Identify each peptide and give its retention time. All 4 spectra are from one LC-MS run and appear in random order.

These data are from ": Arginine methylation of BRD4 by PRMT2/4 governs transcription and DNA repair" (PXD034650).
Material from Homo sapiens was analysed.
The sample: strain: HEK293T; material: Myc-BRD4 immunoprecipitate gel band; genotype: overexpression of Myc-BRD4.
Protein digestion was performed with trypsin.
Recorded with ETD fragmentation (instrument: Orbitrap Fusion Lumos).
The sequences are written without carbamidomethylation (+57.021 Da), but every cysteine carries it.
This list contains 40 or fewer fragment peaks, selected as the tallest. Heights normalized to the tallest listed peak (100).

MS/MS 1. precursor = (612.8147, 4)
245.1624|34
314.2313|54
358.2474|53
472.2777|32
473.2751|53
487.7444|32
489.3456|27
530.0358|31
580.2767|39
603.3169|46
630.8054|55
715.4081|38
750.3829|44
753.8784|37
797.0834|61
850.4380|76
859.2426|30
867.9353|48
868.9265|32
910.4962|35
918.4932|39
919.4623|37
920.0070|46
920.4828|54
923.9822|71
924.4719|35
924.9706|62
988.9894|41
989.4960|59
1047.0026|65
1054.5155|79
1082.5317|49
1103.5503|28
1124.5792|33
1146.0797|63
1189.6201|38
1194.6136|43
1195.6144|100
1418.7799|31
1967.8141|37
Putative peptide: QVLDLEDLVFTQGSHFMANKR, probability 0.99
Fragment assignments: c2 245.1624, c3 358.2474, z4 472.2777, c4 473.2751, z8^2 487.7444, z10^2 580.2767, z5 603.3169, z11^2 630.8054, c6 715.4081, z6 750.3829, z13^2 753.8784, c15^2 850.4380, z15^2 867.9353, c16^2 923.9822, z17^2 988.9894, c17^2 989.4960, c20^2 1146.0797, c12 1418.7799
Eluted at 128.2 min

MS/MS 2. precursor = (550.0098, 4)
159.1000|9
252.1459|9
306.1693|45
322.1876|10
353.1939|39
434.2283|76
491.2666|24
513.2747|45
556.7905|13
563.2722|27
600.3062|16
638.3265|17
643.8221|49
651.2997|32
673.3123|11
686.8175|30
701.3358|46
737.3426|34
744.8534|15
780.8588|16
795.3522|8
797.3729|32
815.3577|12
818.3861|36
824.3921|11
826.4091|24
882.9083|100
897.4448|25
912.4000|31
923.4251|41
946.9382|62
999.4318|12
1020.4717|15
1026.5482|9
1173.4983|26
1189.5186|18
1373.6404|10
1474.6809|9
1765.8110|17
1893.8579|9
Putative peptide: HPTTPSSTAKSSSDSFEQFR, probability 0.99
Fragment assignments: z1 159.1000, c2 252.1459, z2 306.1693, y2 322.1876, c3 353.1939, z3 434.2283, c10^2 513.2747, c11^2 556.7905, z4 563.2722, c12^2 600.3062, c6 638.3265, c13^2 643.8221, z11^2 651.2997, z12^2 686.8175, c14^2 701.3358, z13^2 737.3426, c15^2 744.8534, z14^2 780.8588, z6 797.3729, c16^2 818.3861, c8 826.4091, c17^2 882.9083, c9 897.4448, z7 912.4000, z17^2 923.4251, c18^2 946.9382, z8 999.4318, c19^2 1020.4717, z10 1173.4983, y10 1189.5186, z12+H 1373.6404, z13+H 1474.6809
Eluted at 22.7 min

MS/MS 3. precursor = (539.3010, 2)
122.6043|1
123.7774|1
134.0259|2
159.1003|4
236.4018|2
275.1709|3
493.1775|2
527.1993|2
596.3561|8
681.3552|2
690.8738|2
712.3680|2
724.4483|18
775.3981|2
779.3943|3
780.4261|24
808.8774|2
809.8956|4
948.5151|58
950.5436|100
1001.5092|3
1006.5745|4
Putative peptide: [Gln->pyro-Glu]-QEPKTPVAPK, probability 0.99
Fragment assignments: z6 596.3561, c6 681.3552, z7 724.4483, c7 780.4261, c9 948.5151, z9 950.5436
Eluted at 11.4 min

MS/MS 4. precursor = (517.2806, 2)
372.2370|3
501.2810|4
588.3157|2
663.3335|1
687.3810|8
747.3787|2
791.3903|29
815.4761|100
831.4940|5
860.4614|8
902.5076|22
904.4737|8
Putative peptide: DSKVSLQEK, probability 0.99
Fragment assignments: z4 501.2810, z5 588.3157, z6 687.3810, z7 815.4761, y7 831.4940, z8 902.5076, c8 904.4737
Eluted at 9.7 min